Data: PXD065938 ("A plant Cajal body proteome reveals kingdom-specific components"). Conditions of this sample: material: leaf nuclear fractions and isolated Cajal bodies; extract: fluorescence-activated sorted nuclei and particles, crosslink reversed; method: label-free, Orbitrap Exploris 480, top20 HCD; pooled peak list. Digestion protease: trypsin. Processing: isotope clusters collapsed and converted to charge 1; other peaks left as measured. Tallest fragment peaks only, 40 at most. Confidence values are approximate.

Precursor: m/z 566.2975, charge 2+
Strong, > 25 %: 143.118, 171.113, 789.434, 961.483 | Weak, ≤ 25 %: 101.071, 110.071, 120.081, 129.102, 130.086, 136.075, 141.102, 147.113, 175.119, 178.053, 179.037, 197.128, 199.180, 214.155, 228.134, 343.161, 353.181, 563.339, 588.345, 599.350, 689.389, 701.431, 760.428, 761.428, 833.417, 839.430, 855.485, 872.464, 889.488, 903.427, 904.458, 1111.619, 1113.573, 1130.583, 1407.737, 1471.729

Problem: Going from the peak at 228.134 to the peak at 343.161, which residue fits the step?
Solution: A difference of 115.027 is observed; it matches aspartate (D), residue mass 115.027.

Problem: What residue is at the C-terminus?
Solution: Lysine, symbol K.

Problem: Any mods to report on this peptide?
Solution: No, none.

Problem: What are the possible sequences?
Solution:
  GLGDPETTLTK [confident]

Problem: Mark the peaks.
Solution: 129.102 [y1-H2O], 130.086 [y1-NH3], 143.118 [a2], 147.113 [y1], 171.113 [b2], 228.134 [b3], 343.161 [b4], 563.339 [y5], 789.434 [y7], 904.458 [y8], 961.483 [y9]

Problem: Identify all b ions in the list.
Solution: b2, b3 and b4.